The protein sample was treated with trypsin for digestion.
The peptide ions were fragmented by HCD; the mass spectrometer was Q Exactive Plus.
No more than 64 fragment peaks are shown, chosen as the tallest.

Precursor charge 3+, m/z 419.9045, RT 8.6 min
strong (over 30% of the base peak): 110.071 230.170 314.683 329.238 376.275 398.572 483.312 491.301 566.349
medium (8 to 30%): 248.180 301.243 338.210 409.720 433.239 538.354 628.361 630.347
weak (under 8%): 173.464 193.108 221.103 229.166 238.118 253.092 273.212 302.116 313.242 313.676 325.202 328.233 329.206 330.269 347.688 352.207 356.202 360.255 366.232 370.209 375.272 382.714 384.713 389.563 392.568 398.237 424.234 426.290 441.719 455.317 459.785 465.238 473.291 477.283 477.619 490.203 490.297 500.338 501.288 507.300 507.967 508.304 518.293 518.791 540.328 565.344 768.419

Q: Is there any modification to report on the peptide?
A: Yes (a TMT 6/10/11-plex tag on the N-terminus, oxidation on M4 and a TMT 6/10/11-plex tag on K7).

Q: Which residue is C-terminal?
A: It is lysine (K).

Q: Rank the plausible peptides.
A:
#1 [TMT6plex]-VPGM[Oxidation]HDK[TMT6plex] (0.99)

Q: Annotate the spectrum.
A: 376.275 (y1+ +K[TMT6plex]) | 491.301 (y2+ +D) | 628.361 (y3+ +H) | 314.683 (y3++) | 465.238 (y6++ +PGM[Oxidation]) | 329.238 (b1+ +[TMT6plex]-V) | 426.290 (b2+ +P) | 483.312 (b3+ +G) | 630.347 (b4+ +M[Oxidation]) | 441.719 (b6++ +HD) | 473.291 (y2-H2O+) | 768.419 (y5-CH4SO+) | 433.239 (y6-CH4SO++) | 566.349 (b4-CH4SO+) | 301.243 (a1+) | 455.317 (a3+) | 398.572 (p-CH4SO+++) | 253.092 (internal-HD) | 302.116 (internal-PGM[Oxidation]) | 110.071 (immonium H) | 230.170 (intact tag)

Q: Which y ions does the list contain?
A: y1, y2, y3 and y6.

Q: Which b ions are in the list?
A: b1, b2, b3, b4 and b6.